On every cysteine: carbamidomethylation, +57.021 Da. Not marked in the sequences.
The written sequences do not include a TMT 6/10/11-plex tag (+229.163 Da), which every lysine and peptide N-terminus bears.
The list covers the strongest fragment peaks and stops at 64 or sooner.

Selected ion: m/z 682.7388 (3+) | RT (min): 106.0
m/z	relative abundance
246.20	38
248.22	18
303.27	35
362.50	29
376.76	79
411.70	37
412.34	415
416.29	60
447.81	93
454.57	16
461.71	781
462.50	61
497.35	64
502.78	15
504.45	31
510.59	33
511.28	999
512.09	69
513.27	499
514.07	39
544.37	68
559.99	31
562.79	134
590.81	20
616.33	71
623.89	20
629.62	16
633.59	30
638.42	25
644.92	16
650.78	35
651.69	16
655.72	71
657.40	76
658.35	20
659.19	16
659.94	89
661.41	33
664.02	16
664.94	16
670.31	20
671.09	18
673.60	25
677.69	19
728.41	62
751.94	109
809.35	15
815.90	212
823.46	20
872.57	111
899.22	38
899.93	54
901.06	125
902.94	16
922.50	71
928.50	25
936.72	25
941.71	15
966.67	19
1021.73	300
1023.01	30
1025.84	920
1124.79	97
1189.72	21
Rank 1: HSLGQAVVPISALQIGAR, confident, 99%
Mods: only the fixed ones | Precursor error: -0.1 ppm | Intensity explained: 83% | Bonds covered: 13 of 17 | Protein match: Microtubule-associated protein (PAPYR_3485, A0ABQ8USV7) | Organism: Paratrimastix pyriformis | Neutral mass: 2045.195 Da | Residues the ladder does not order: H1-Q5
Ions assigned:
246.20,y2
303.27,y3
376.76,b5++
412.34,b6++
416.29,y4
461.71,b7++
511.28,b8++
513.27,y10++
544.37,y5
559.99,b9++
562.79,y11++
616.33,b10++
657.40,y6
658.35,y6 13C
659.94,b11++
728.41,y7
751.94,b13++
815.90,b14++
872.57,b15++
901.06,b16++
922.50,b7
928.50,y9
936.72,b17++
1021.73,b8
1025.84,y10
1124.79,y11

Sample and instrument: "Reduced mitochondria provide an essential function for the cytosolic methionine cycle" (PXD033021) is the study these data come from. Material from Paratrimastix pyriformis was analysed. Experimental condition: material: cells; tmt channels: differential centrifugation subcellular fractions (LOPIT). Proteins were cut into peptides with trypsin. Setup: Orbitrap Fusion, CID. Low-resolution MS/MS; allow 0.5 m/z on fragment masses.